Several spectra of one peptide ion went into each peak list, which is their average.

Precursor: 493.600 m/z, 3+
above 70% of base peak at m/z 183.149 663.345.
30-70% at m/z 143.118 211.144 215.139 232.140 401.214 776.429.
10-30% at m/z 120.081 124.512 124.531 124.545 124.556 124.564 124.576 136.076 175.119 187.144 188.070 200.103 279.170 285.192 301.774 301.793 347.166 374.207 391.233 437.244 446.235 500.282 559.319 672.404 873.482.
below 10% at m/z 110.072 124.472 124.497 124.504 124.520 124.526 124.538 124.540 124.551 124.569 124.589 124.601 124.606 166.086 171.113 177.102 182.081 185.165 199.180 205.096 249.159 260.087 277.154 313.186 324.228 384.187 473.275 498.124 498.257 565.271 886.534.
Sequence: GLSGDYTLILVDGR 0.99
Residues the ladder does not order: G1-L2, S3-Y6, T7-L8
Marked peaks: a2 (143.118), y2 (232.140), y5 (559.319), y1 (175.119), imm(Y) (136.076), y4 (446.235), y6 (672.404), y3 (347.166), b2 (171.113), y8 (886.534)

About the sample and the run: In terms of species, the sample is from Escherichia coli. Ions fragmented via HCD.